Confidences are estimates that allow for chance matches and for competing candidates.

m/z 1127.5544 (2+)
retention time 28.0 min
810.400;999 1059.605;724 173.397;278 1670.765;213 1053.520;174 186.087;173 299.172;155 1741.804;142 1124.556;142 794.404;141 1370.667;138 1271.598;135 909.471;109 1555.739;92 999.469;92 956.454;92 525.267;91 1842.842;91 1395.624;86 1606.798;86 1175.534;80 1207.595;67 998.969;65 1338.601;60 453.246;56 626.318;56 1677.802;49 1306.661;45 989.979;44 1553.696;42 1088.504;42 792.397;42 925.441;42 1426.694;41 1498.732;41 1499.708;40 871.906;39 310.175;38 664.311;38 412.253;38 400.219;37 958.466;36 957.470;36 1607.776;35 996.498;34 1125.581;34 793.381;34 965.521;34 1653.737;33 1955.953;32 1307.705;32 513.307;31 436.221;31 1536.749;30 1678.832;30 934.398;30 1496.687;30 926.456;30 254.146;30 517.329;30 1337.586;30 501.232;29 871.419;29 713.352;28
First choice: GQILTAN[+0.9840]GQVM[+15.9949]AGSVPSTSQYK
Est. probability: 98%
Modifications: deamidation on N7 and oxidation on M11 | Monoisotopic mass: 2253.0947 Da | Bonds covered: 18 of 21 | Protein: Penicillin-binding protein A (pbpA, A0A0D8FUB7) | Protein positions: 53-74 | Organism: Ferrimicrobium acidiphilum | Measured neutral mass: 2253.094 Da | Order not fixed by the main ion series: G1-Q2, S19-Q20, Y21-K22
What each peak is: b2+ = 186.09, b3+ = 299.17, y2+ = 310.18, b4+ = 412.25, int(PSTSQ) = 501.23, b5+ = 513.31, y4+ = 525.27, y5+ = 626.32, y6+ = 713.35, y7-H2O+ = 792.40, y7-NH3+ = 793.38, y7+ = 810.40, y17++ = 871.42, y8+ = 909.47, b10-H2O+ = 965.52, y9+ = 996.50, y10+ = 1053.52, y11+ = 1124.56, y12-CH4SO+ = 1207.60, y12+ = 1271.60, y13-CH4SO+ = 1306.66, y13+ = 1370.67, b15-H2O+ = 1426.69, y14+ = 1498.73, y15+ = 1555.74, y16-NH3+ = 1653.74, y16+ = 1670.77, y17-CH4SO+ = 1677.80, y17+ = 1741.80, y18+ = 1842.84, y19+ = 1955.95

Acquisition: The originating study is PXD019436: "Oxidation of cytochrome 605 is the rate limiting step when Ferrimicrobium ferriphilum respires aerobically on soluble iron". The sample derives from Ferrimicrobium acidiphilum DSM 19497. Conditions of this sample: run type: fraction series; strain: DSM 19497; material: cells; fraction: basic reverse phase fraction 09. The digesting enzyme was trypsin. Recorded with HCD fragmentation (instrument: Orbitrap Fusion).